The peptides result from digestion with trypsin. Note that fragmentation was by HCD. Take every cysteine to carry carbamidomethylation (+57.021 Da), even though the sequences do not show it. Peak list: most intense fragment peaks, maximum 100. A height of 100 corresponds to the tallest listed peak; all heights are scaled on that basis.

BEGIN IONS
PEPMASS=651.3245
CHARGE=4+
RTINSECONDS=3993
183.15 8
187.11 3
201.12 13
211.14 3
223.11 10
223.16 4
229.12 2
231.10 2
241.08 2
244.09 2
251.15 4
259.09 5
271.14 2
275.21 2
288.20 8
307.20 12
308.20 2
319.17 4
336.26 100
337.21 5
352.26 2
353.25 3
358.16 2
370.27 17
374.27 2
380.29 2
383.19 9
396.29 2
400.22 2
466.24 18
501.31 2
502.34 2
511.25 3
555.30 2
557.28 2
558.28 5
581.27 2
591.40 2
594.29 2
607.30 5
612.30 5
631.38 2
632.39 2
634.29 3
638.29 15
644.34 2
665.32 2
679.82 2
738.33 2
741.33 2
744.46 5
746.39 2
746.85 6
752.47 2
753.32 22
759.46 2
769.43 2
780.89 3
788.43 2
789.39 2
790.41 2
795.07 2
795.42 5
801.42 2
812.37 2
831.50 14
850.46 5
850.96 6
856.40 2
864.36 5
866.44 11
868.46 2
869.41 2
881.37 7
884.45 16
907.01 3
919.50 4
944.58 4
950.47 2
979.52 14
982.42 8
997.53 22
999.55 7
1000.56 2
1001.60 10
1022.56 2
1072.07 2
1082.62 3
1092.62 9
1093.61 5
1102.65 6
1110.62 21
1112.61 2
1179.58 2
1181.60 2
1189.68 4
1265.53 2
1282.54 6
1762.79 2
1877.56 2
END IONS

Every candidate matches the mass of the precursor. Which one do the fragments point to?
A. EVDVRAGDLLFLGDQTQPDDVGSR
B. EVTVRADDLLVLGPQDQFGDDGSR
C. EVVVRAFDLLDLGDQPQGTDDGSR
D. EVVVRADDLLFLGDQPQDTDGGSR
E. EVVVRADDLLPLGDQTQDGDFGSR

E. Series b and y, matched ions: 2 for A, 5 for B, 2 for C, 7 for D and 14 for E.

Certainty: 0.99
Assignments: a2 201.12, b2 229.12, y3 319.17, internal PLGD 383.19, y4 466.24, internal PLGDQ 511.25, y5 581.27, internal PLGDQT 612.30, y6 638.29, y14-NH3^2+ 738.33, y14^2+ 746.85, y7 753.32, b7 769.43, y8-NH3 864.36, b8-H2O 866.44, y8 881.37, b8 884.45, b9-H2O 979.52, y9 982.42, b9 997.53, a10 1082.62, b10-NH3 1093.61, b10 1110.62, y12 1282.54